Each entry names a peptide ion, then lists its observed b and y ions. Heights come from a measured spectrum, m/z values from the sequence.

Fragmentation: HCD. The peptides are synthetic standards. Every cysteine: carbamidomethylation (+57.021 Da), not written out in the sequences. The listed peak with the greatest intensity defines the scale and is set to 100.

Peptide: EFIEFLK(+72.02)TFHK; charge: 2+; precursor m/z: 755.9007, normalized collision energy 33
147.113(82) [y_1]
277.118(100) [b_2]
284.172(34) [y_2]
390.202(28) [b_3]
431.240(17) [y_3]
532.288(40) [y_4]
732.404(36) [y_5]
845.488(33) [y_6]
992.556(72) [y_7]
1121.599(63) [y_8]
1234.683(26) [y_9]

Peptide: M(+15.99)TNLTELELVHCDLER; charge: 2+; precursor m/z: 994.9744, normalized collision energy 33
175.119(100) [y_1]
249.090(22) [b_2]
417.246(18) [y_3]
532.273(11) [y_4]

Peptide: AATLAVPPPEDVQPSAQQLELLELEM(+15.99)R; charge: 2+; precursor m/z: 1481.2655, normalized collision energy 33
175.119(27) [y_1]
244.129(24) [b_3]
357.213(78) [b_4]
428.250(82) [b_5]
693.324(26) [y_5]
1169.583(38) [y_20++]
1218.110(100) [y_21++]
1672.854(44) [b_17]
1672.857(44) [y_14]

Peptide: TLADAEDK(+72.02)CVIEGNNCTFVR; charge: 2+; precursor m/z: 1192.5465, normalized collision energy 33
175.119(100) [y_1]
215.139(48) [b_2]
401.203(34) [b_4]
421.256(51) [y_3]
472.240(27) [b_5]
522.303(36) [y_4]
716.310(44) [b_7]
916.426(26) [b_8]
967.441(39) [y_8]
1783.810(57) [y_14]

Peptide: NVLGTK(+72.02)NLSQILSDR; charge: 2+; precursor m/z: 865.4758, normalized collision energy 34
175.119(100) [y_1]
214.119(77) [b_2]
290.146(12) [y_2]
327.203(23) [b_3]
377.178(25) [y_3]
490.262(35) [y_4]
603.346(12) [y_5]
731.405(12) [y_6]
818.437(49) [y_7]
931.521(27) [y_8]
1045.564(58) [y_9]
1245.680(17) [y_10]
1346.727(16) [y_11]
1403.749(72) [y_12]
1516.833(35) [y_13]